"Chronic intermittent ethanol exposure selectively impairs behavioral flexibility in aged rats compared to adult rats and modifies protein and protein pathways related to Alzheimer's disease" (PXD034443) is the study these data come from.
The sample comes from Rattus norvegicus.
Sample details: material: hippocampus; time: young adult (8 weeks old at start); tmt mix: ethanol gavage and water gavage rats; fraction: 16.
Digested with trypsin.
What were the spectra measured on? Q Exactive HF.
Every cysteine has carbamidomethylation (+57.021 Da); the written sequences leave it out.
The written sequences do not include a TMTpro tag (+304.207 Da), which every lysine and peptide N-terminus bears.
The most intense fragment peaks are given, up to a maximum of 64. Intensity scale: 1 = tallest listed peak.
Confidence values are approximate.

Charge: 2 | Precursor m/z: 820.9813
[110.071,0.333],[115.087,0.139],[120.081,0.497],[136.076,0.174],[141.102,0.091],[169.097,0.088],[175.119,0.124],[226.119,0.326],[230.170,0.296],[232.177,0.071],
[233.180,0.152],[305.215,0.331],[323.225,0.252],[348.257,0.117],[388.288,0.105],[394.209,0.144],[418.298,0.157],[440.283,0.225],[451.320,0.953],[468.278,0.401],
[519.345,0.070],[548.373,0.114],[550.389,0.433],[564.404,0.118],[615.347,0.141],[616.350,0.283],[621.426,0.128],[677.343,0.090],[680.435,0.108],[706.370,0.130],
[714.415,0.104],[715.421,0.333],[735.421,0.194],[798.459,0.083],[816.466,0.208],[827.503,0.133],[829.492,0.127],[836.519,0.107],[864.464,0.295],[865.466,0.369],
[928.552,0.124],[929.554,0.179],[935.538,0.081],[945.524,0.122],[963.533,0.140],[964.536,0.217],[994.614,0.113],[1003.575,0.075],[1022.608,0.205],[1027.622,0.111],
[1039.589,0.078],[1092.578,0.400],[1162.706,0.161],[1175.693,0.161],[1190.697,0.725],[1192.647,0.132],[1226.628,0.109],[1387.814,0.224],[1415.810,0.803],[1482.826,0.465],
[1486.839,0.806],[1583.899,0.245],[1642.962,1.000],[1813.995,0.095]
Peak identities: 451.320 (y1 +K) | 550.389 (y2 +V) | 468.278 (b1 +Y) | 615.347 (b2 +F) | 714.415 (b3 +V) | 440.283 (a1) | 120.081 (imm. F) | 136.076 (imm. Y) | 305.215 (whole tag)
Matches:
#1 YFVTFEVK	highly likely
Modifications: only the fixed ones
Intensity explained: 21%
Protein: NADH dehydrogenase [ubiquinone] 1 alpha subcomplex assembly factor 4 (Ndufaf4, Q9NQR8)
Organism: Rattus norvegicus
Measured neutral mass: 1639.948 Da
Stretches of unproven order: T4-E6